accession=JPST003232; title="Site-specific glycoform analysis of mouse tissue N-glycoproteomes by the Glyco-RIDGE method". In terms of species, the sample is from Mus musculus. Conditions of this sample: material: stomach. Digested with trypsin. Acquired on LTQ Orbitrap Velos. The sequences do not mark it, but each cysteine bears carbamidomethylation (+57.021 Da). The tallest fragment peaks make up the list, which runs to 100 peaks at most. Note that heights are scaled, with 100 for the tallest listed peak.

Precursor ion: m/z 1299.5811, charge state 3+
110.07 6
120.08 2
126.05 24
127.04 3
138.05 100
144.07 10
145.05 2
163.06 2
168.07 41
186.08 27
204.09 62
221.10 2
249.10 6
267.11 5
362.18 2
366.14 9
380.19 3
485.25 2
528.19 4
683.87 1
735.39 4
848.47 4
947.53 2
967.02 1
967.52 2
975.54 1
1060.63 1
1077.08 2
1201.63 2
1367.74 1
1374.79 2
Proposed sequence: NSFN(+1946.69)ISNLLVLHLSHNK
Est. probability: 0.90
Mods: an N-glycan of composition HexNAc4Hex7 on N4
Chemical formula: C161H262N30O80
Calculated mass: 3895.7356 Da
Mass error: -3.6 ppm
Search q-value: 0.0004
Protein: Prolargin (Prelp, Q9JK53)
Protein positions: 282-298
Residues whose order the peaks leave open: N1-I5, S6-L8, H12-L13, S14-K17
Interpreted peaks: [(138.05, "oxonium HexNAc fragment"), (204.09, "oxonium HexNAc"), (168.07, "oxonium HexNAc-2H2O"), (186.08, "oxonium HexNAc-H2O"), (144.07, "oxonium HexNAc fragment"), (366.14, "oxonium HexHexNAc"), (110.07, "immonium H"), (528.19, "oxonium Hex2HexNAc"), (735.39, "y6"), (848.47, "y7"), (1374.79, "y12"), (120.08, "immonium F"), (947.53, "y8"), (485.25, "y4"), (1077.08, "Y1++"), (975.54, "Y0++"), (1060.63, "y9")]